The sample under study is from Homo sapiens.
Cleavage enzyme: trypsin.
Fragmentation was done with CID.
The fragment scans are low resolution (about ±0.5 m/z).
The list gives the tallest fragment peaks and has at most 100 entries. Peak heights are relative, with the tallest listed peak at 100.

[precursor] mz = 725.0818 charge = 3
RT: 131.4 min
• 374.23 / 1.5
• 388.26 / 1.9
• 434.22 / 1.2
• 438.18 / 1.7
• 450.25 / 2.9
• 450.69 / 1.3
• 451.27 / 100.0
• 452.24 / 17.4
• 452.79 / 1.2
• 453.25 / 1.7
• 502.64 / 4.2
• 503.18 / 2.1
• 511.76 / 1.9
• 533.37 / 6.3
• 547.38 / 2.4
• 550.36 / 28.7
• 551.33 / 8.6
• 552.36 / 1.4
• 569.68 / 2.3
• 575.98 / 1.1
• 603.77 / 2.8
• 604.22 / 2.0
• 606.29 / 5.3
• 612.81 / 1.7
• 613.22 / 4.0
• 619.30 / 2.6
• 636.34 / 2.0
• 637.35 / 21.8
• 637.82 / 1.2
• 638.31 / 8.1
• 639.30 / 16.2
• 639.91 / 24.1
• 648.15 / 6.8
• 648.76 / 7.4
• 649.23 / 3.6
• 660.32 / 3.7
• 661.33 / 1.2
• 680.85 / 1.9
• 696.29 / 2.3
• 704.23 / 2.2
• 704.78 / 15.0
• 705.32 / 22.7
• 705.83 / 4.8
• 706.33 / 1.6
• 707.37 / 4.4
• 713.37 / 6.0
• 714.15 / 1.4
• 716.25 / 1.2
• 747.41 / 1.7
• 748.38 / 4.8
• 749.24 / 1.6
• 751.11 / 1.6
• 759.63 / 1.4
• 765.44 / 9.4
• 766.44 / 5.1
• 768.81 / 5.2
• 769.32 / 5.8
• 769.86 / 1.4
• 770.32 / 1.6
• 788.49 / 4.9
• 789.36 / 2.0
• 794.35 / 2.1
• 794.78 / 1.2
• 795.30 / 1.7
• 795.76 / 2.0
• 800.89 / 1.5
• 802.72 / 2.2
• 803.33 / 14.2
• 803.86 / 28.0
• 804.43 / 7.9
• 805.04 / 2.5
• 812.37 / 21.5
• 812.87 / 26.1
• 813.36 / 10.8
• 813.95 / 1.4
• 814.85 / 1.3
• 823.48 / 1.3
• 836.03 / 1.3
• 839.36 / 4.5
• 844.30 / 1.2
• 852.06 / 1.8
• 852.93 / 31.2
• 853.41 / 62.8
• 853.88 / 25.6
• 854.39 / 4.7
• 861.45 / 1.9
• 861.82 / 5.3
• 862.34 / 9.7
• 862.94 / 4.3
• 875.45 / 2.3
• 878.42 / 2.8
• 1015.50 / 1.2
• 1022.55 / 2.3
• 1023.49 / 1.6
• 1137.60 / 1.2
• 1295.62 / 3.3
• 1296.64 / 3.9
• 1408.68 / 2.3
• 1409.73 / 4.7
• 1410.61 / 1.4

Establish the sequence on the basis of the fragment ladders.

The neutral mass is 2172.224 Da for the 3+ precursor at m/z 725.0818.

The y ions, taken from the C-terminus, build up from water plus a proton (19.018):
y1 451.27: +432.25 = K(+304.21)
y2 550.36: +99.09 = V
y3 637.35: +86.99 = S
y4 765.44: +128.09 = Q
y5 878.42: +112.98 = L/I
Last y ion to MH+: 1294.81 = an unassigned stretch

b-ion ladder, read starting at the N-terminus, from a single proton (1.007):
b2 547.38: +546.37 = perhaps E + L/I, or N + Q, after taking off the terminal +304.21 (order unknown)
b3 660.32: +112.94 = L/I
b4 788.49: +128.17 = Q
b5 875.45: +86.96 = S
b6 1022.55: +147.10 = F
b? 1295.62: +273.07 = perhaps C(+57.02) + L/I, or S + W (order unknown)
b? 1408.68: +113.06 = L/I

Sequence with mass gaps: (546.37 Da)LQSF(273.07 Da)LQSVK[+304.2071]. L stands for leucine or isoleucine, which have the same mass.

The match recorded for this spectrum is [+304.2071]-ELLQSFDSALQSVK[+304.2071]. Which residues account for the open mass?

546.37: [+304.2071]-EL, 546.334 by calculation
273.07: DSA, 273.096 by calculation
The whole peptide comes to 2172.229 Da, against 2172.224 measured.

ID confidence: confident
Ions assigned: y1 451.27; y1 13C 452.24; y2-NH3 533.37; b2 547.38; y2 550.36; y2 13C 551.33; y3-H2O 619.30; y3 637.35; b9-H2O 2+ 639.30; b3 660.32; b3 13C 661.33; b10 2+ 705.32; y4 765.44; y4 13C 766.44; b4 788.49; b4 13C 789.36; b12-H2O 2+ 803.33; b12 2+ 812.87; b13-H2O 2+ 853.41; b13 2+ or y13-NH3 2+ 862.34; b5 875.45; y5 878.42; b6 1022.55; b6 13C 1023.49; b9 1295.62; b10 1408.68